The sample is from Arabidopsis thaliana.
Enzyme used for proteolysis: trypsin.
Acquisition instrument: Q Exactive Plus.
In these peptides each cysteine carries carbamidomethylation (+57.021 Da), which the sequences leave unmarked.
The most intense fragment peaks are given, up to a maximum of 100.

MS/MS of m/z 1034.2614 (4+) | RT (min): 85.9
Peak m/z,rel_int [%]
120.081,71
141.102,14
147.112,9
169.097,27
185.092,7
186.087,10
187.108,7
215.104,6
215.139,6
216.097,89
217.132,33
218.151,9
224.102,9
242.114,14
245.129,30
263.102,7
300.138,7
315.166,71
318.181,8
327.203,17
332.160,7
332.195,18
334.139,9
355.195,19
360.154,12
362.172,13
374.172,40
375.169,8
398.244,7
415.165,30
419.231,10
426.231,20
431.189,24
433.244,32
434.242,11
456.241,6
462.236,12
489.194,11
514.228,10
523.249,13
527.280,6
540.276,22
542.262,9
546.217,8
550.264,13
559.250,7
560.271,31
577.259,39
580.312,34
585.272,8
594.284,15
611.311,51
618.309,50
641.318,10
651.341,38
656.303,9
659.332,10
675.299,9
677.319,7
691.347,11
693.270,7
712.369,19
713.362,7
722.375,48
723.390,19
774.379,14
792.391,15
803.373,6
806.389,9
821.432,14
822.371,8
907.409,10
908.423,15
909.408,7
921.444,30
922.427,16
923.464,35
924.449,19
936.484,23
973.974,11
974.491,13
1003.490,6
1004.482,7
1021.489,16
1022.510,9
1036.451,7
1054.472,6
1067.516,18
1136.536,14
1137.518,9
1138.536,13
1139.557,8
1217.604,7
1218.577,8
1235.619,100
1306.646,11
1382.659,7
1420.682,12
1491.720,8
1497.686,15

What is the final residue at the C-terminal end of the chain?
Lysine, i.e. K.

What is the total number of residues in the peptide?
Length: 39 residues.

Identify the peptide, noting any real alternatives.
TNVFDPFSLDVFDPFEGFLTPSGLANAPAMDVAAFTNAK
Chance of being right: 90%

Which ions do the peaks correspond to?
120.081 [F immonium] | 141.102 [internal-AP-CO] | 147.112 [y1] | 169.097 [internal-AP] | 185.092 [internal-PS] | 186.087 [internal-AN] | 187.108 [internal-DV-CO] | 215.104 [internal-DV] | 215.139 [internal-LT] | 216.097 [b2] | 217.132 [internal-PF-CO] | 218.151 [y2] | 224.102 [internal-PSG-H2O] | 242.114 [internal-PSG] | 245.129 [internal-PF] | 263.102 [internal-FD] | 300.138 [internal-PAM] | 315.166 [b3] | 318.181 [internal-GFL] | 332.160 [internal-PFS] | 332.195 [y3] | 334.139 [internal-FEG] | 355.195 [internal-PSGL] | 360.154 [internal-FDP] | 362.172 [internal-VFD] | 374.172 [internal-PFE] | 415.165 [internal-PAMD] | 419.231 [internal-GFLT] | 426.231 [internal-PSGLA] | 431.189 [internal-PFEG] | 433.244 [y4] | 434.242 [a4] | 462.236 [b4] | 489.194 [internal-DPFE] | 540.276 [internal-PSGLAN] | 559.250 [b5-H2O] | 560.271 [internal-PFSLD] | 577.259 [b5] | 580.312 [y5] | 585.272 [internal-PAMDVA] | 618.309 [y12++] | 651.341 [y6] | 656.303 [b6-H2O] | 691.347 [internal-PFEGFL] | 722.375 [y7] | 803.373 [b7-H2O] | 908.423 [b8] | 923.464 [y19++] | 936.484 [y9] | 973.974 [y20++] | 1003.490 [b9-H2O] | 1004.482 [b9-NH3] | 1021.489 [b9] | 1067.516 [y10] | 1136.536 [b10] | 1138.536 [y11] | 1217.604 [b11-H2O] | 1218.577 [b11-NH3] | 1235.619 [y12] | 1306.646 [y13] | 1382.659 [b12] | 1420.682 [y14] | 1491.720 [y15] | 1497.686 [b13]

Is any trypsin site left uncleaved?
Zero.